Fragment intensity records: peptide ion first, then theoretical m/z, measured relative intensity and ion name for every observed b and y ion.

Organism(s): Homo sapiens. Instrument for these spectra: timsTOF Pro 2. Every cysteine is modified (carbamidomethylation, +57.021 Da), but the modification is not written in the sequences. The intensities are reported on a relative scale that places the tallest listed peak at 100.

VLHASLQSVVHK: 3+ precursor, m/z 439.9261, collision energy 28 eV
349.203 = 63.5 [y6 2+]
350.219 = 70.8 [b3]
375.219 = 56.8 [b7 2+]
383.240 = 77.6 [y3]
421.256 = 42.7 [b4]
482.309 = 31.2 [y4]
508.288 = 46.9 [b5]
553.309 = 10.9 [y10 2+]
569.341 = 100.0 [y5]
621.372 = 45.8 [b6]
697.399 = 51.6 [y6]
749.430 = 16.7 [b7]
810.483 = 35.4 [y7]
836.462 = 56.2 [b8]
968.552 = 45.3 [y9]

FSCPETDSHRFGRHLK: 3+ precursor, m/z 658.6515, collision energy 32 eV
395.138 = 48.8 [b3]
531.203 = 57.3 [b9 2+]
569.323 = 71.3 [y9 2+]
677.360 = 33.5 [y11 2+]
741.882 = 75.6 [y12 2+]
790.408 = 100.0 [y13 2+]
870.423 = 64.0 [y14 2+]
913.939 = 70.1 [y15 2+]

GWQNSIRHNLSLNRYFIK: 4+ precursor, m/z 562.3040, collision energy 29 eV
244.108 = 75.8 [b2]
260.197 = 75.1 [y2]
372.167 = 100.0 [b3]
420.740 = 7.0 [y6 2+]
570.329 = 59.2 [y4]
573.242 = 48.4 [b5]
577.340 = 56.1 [y9 2+]
634.362 = 26.8 [y10 2+]
760.889 = 94.9 [b13 2+]
840.473 = 15.9 [y6]
842.427 = 52.9 [b7]
938.021 = 52.2 [y15 2+]
953.557 = 63.0 [y7]
994.006 = 56.1 [b16 2+]
1040.589 = 47.1 [y8]
1153.673 = 42.0 [y9]

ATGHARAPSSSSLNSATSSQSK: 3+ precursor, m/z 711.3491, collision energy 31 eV
449.235 = 41.9 [y4]
455.217 = 72.3 [y9 2+]
511.759 = 46.6 [y10 2+]
512.252 = 56.0 [b11 2+]
536.267 = 40.8 [y5]
555.768 = 45.0 [b12 2+]
612.310 = 53.9 [b13 2+]
637.315 = 35.6 [y6]
665.348 = 29.3 [b7]
669.331 = 100.0 [b14 2+]
708.352 = 36.1 [y7]
712.847 = 50.8 [b15 2+]
734.350 = 50.2 [y15 2+]
748.366 = 46.1 [b16 2+]
769.868 = 5.2 [y16 2+]
795.384 = 41.4 [y8]
798.890 = 38.7 [b17 2+]
849.433 = 38.2 [b9]
909.427 = 36.1 [y9]
980.478 = 59.2 [y20 2+]
993.467 = 51.3 [b21 2+]
1022.511 = 41.4 [y10]
1023.497 = 37.2 [b11]
1109.543 = 51.3 [y11]
1110.529 = 36.1 [b12]
1223.613 = 42.9 [b13]
1283.607 = 15.7 [y13]

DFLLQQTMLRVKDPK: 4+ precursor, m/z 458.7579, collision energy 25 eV
244.166 = 54.7 [y2]
263.103 = 58.8 [b2]
359.193 = 71.2 [y3]
376.187 = 35.9 [b3]
487.287 = 74.1 [y4]
489.271 = 37.1 [b4]
544.318 = 100.0 [y9 2+]
608.348 = 25.9 [y10 2+]
672.377 = 67.0 [y11 2+]
673.368 = 65.9 [b11 2+]
728.919 = 83.5 [y12 2+]
1087.629 = 31.8 [y9]

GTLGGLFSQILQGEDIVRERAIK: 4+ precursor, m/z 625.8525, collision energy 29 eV
329.182 = 13.4 [b4]
386.203 = 19.3 [b5]
436.277 = 16.1 [y7 2+]
492.819 = 13.0 [y8 2+]
499.287 = 21.9 [b6]
550.333 = 42.1 [y9 2+]
614.854 = 16.4 [y10 2+]
643.365 = 39.7 [y11 2+]
646.356 = 15.6 [b7]
707.394 = 100.0 [y12 2+]
733.388 = 14.4 [b8]
763.936 = 22.4 [y13 2+]
820.478 = 56.7 [y14 2+]
861.446 = 29.4 [b9]
884.507 = 20.9 [y15 2+]
928.023 = 21.7 [y16 2+]
974.531 = 23.6 [b10]
984.631 = 15.8 [y8]
1001.558 = 20.9 [y17 2+]
1086.610 = 8.9 [y19 2+]
1087.615 = 14.7 [b11]
1115.121 = 17.5 [y20 2+]

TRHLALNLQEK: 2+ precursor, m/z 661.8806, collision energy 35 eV
258.156 = 88.1 [b2]
395.215 = 66.2 [b3]
404.214 = 58.9 [y3]
508.299 = 75.5 [b4]
579.336 = 87.4 [b5]
631.341 = 41.1 [y5]
806.463 = 61.6 [b7]
815.462 = 94.0 [y7]
919.547 = 57.6 [b8]
1047.606 = 100.0 [b9]
1065.605 = 29.2 [y9]
1176.648 = 32.4 [b10]

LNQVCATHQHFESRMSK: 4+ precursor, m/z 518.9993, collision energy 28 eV
365.185 = 84.4 [y3]
442.718 = 85.7 [y7 2+]
511.248 = 83.0 [y8 2+]
608.318 = 29.2 [y5]
643.807 = 100.0 [y10 2+]
668.814 = 24.5 [b11 2+]
686.329 = 49.7 [b6]
729.849 = 66.0 [y12 2+]
737.361 = 68.0 [y6]
809.864 = 29.9 [y13 2+]
859.398 = 77.5 [y14 2+]
884.429 = 61.9 [y7]
1149.547 = 45.6 [y9]

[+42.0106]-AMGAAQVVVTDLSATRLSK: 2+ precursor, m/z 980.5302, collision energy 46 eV
675.415 = 86.4 [y6]
990.558 = 61.4 [y9]
1091.605 = 100.0 [y10]
1190.674 = 72.7 [y11]
1289.742 = 40.9 [y12]
1388.811 = 85.2 [y13]
1516.869 = 75.0 [y14]

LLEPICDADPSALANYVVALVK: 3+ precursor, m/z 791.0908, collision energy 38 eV
227.175 = 52.1 [b2]
246.181 = 33.2 [y2]
356.218 = 46.1 [b3]
359.265 = 40.1 [y3]
396.255 = 62.2 [y7 2+]
430.302 = 41.0 [y4]
453.271 = 43.8 [b4]
453.276 = 53.9 [y8 2+]
529.371 = 45.6 [y5]
545.337 = 56.7 [y10 2+]
566.355 = 72.8 [b5]
580.856 = 49.3 [y11 2+]
628.439 = 69.1 [y6]
672.898 = 67.7 [y13 2+]
726.385 = 43.8 [b6]
791.503 = 58.1 [y7]
841.412 = 24.4 [b7]
903.459 = 31.8 [y17 2+]
905.545 = 92.2 [y8]
912.450 = 23.0 [b8]
976.583 = 77.9 [y9]
1008.527 = 13.4 [y19 2+]
1027.476 = 100.0 [b9]
1073.048 = 38.7 [y20 2+]
1089.667 = 30.9 [y10]
1160.704 = 48.4 [y11]
1211.561 = 18.4 [b11]
1247.736 = 18.0 [y12]
1282.598 = 54.8 [b12]
1344.789 = 43.8 [y13]
1395.682 = 5.5 [b13]
1466.720 = 15.2 [b14]